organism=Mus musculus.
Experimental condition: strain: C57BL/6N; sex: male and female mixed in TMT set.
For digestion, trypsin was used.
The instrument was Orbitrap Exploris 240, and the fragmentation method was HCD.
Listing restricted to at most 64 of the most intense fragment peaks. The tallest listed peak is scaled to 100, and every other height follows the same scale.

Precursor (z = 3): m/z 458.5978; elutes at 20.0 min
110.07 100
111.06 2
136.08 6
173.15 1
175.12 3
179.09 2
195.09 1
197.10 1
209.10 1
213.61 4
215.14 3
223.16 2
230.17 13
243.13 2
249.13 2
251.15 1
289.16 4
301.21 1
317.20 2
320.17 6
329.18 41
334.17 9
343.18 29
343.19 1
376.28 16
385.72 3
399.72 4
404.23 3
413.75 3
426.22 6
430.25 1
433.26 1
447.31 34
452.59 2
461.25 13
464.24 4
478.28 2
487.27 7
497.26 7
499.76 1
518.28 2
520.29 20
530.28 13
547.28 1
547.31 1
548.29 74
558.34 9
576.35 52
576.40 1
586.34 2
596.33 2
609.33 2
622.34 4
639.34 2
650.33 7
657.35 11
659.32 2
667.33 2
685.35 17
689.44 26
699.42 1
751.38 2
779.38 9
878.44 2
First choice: [TMT6plex]-SSGSHLEAK[TMT6plex] (very high, 99%)
Modified residues: a TMT 6/10/11-plex tag on the N-terminus and a TMT 6/10/11-plex tag on K9; Formula: C53[13C]8H102N14[15N]2O19; Calculated monoisotopic mass: 1372.7716 Da; Precursor mass error: -0.0 ppm; Share of listed intensity explained: 77%; Cleavages seen: 8 of 8; From protein: Voltage-gated monoatomic cation channel TMEM109 (Tmem109, Q3UBX0); Species: Mus musculus; Observed mass: 1372.772 Da; Order not shown by the fragments: none
Annotated peaks:
110.07 H immonium
215.14 int. LE-CO
223.16 int. HL-CO
230.17 whole tag
243.13 int. LE
251.15 int. HL
317.20 b1
334.17 b5-H2O++
343.18 b5++
376.28 y1
399.72 b6++
404.23 b2
413.75 y5++
433.26 a3
447.31 y2
452.59 prec-H2O+++
461.25 b3
464.24 b7++
499.76 b8++
520.29 y8-H2O++
530.28 b4-H2O
548.29 b4
558.34 y3-H2O
576.35 y3
657.35 a5
667.33 b5-H2O
685.35 b5
689.44 y4